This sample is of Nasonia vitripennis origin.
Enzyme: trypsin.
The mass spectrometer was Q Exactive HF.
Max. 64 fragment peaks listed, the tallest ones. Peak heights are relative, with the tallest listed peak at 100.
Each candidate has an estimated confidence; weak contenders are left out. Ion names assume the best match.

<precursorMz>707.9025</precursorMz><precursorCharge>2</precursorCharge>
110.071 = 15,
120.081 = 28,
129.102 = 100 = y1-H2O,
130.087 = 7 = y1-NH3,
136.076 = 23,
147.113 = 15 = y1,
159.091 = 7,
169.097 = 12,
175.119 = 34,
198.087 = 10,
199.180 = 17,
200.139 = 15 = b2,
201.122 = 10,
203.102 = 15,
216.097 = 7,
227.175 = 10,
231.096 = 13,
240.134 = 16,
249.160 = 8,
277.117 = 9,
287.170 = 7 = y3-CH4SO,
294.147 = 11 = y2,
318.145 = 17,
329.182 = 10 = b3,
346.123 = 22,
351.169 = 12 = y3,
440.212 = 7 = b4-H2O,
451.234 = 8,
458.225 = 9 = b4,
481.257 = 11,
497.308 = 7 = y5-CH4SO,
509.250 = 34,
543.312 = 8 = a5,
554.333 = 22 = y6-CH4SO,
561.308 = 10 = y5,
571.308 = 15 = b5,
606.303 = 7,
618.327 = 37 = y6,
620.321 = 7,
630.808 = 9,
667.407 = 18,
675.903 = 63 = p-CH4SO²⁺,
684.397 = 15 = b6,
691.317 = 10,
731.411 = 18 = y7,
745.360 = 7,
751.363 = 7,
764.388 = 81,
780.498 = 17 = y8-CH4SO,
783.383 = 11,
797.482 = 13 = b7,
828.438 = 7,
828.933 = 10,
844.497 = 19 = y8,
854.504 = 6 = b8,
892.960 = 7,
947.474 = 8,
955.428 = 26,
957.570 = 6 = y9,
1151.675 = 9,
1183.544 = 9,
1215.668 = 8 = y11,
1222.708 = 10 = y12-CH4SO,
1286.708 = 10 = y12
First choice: KAEEILLGPLGM[+15.9949]K
Chance of being right: 99%
Mods: oxidation on M12
Calculated mass: 1413.7901 Da
Error: +0.2 ppm
Observed mass: 1413.790 Da